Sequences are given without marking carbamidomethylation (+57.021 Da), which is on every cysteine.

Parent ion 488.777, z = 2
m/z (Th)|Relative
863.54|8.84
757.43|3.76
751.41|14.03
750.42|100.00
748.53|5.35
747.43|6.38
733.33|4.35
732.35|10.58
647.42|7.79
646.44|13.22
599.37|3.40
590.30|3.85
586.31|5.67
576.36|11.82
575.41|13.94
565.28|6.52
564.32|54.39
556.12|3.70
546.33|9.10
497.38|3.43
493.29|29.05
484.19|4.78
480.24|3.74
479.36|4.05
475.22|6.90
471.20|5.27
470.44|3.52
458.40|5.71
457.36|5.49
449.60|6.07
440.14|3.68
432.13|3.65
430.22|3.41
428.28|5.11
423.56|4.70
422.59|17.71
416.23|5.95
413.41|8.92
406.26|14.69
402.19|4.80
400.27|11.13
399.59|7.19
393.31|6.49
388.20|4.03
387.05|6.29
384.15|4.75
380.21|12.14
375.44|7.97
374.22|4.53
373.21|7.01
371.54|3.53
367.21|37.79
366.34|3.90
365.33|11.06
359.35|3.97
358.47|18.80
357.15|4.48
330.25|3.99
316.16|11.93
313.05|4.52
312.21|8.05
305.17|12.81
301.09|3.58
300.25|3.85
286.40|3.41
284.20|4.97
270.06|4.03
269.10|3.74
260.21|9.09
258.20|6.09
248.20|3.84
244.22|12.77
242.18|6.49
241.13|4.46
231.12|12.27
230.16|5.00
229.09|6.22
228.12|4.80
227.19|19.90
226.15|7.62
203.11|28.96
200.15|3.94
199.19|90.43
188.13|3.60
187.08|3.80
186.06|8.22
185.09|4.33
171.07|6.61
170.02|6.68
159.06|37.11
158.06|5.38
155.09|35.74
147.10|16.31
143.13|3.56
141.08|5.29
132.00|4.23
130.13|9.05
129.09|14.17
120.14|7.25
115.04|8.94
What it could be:
* LLWASTGTK | near certain, 99%
Elemental formula: C45H73N11O13; Cleavages seen: 8 of 8; Measured neutral mass: 975.539 Da; Order not fixed by the main ion series: none
Peaks accounted for: 129.09 [y1-H2O]; 147.10 [y1]; 159.06 [immonium W]; 199.19 [a2]; 227.19 [b2]; 231.12 [y2-NH3]; 248.20 [y2]; 305.17 [y3]; 406.26 [y4]; 413.41 [b3]; 475.22 [y5-H2O]; 493.29 [y5]; 546.33 [y6-H2O]; 564.32 [y6]; 565.28 [y6+i]; 732.35 [y7-H2O]; 750.42 [y7]; 751.41 [y7+i]; 863.54 [y8]

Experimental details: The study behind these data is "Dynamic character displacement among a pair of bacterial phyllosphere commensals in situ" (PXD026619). Species listed for the study: Rhizobium sp. Leaf68 and Sphingomonas sp. Leaf257. The protease used was trypsin. Setup: Orbitrap Fusion, HCD. The fragment scans are low resolution (about ±0.5 m/z).